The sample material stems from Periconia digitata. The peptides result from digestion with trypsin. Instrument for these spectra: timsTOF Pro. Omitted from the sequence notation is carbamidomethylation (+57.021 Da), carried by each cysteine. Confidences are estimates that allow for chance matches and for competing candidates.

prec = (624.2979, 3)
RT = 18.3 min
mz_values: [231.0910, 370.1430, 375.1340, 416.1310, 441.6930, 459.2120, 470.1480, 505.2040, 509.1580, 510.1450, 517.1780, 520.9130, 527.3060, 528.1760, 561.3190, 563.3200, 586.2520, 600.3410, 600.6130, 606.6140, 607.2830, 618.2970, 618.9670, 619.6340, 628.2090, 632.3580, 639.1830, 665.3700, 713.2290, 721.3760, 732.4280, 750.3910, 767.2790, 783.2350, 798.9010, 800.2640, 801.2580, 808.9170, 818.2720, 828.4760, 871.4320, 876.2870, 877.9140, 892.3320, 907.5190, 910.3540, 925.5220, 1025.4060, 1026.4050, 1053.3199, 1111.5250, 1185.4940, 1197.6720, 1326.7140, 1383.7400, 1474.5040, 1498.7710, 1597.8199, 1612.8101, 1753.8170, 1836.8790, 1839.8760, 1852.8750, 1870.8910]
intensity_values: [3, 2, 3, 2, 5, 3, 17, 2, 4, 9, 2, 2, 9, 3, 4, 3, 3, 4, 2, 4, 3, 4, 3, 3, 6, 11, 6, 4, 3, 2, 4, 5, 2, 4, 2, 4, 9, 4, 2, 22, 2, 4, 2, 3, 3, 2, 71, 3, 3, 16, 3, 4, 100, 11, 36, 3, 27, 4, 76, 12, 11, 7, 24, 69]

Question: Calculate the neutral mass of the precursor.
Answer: 1869.872 Da, found by subtracting 1.00728 from the m/z and multiplying the difference by 3.

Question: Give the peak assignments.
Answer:
470.1480,b4-H2O
561.3190,y5
618.2970,prec-H2O³⁺
632.3580,y6
713.2290,b7-H2O
800.2640,b8-H2O
801.2580,b8-NH3
818.2720,b8
828.4760,y8
871.4320,y17²⁺
907.5190,y9-H2O
925.5220,y9
1025.4060,b10-H2O
1026.4050,b10-NH3
1197.6720,y12
1326.7140,y13
1383.7400,y14
1498.7710,y15
1612.8101,y16
1870.8910,prec

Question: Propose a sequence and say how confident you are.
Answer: EENDGEGSKPPVASDVLK
ID confidence: 0.99